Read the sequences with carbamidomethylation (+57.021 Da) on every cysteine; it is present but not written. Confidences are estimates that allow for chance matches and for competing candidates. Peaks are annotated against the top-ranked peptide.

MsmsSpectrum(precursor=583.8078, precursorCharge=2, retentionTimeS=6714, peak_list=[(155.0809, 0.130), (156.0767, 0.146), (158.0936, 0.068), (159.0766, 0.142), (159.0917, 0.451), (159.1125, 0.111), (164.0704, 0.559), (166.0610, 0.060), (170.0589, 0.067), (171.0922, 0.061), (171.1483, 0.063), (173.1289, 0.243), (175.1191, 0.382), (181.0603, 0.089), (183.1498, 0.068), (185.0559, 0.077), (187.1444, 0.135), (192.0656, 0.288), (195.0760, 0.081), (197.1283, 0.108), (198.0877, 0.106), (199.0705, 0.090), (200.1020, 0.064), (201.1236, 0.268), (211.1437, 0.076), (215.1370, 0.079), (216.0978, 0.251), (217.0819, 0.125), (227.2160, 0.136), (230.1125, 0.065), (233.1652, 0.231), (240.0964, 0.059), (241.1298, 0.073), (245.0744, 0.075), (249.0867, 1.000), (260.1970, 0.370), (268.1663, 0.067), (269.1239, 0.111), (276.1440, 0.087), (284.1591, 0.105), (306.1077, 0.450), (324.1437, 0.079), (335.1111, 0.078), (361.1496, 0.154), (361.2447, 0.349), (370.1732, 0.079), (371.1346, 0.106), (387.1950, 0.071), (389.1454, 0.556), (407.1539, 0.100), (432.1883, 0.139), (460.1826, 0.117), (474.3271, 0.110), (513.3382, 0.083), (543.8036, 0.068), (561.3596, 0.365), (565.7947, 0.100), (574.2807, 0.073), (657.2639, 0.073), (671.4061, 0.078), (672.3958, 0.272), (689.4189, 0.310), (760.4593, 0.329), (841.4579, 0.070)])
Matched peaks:
  249.0867 b2
  164.0704 a1
  389.1454 b4-H2O
  306.1077 b3
  260.1970 y2
  561.3596 y5
  361.2447 y3
  760.4593 y7
  689.4189 y6
  192.0656 b1
  672.3958 y6-NH3
  201.1236 internal SL
  216.0978 internal QS
  173.1289 internal SL-CO
  159.0766 internal GT
  187.1444 internal LT-CO
  460.1826 b5-H2O
  474.3271 y4
  197.1283 internal LT-H2O
  198.0877 internal QS-H2O
  407.1539 b4
  215.1370 internal LT
  671.4061 y6-H2O
  230.1125 internal GTA
  200.1020 internal AQ
Shortlist:
  [+27.9949]-YGGTAQSLTLK, probable, 90%
Modifications: formylation on the N-terminus
Molecular formula: C51H83N13O18
Monoisotopic mass: 1165.5979 Da
Precursor mass error: +2.7 ppm
Bond coverage: 9 of 10
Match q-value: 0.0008
From protein: AP-2 complex subunit alpha-1 (Ap2a1, P17426)
Position in protein: 846-856
Taxon: Mus musculus
Observed mass: 1165.601 Da

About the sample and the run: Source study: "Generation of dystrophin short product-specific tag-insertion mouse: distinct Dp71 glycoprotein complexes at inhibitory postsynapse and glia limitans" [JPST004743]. Sample source (organism): Mus musculus. Digested with trypsin. Instrument used: Q Exactive. Fragmentation used: HCD.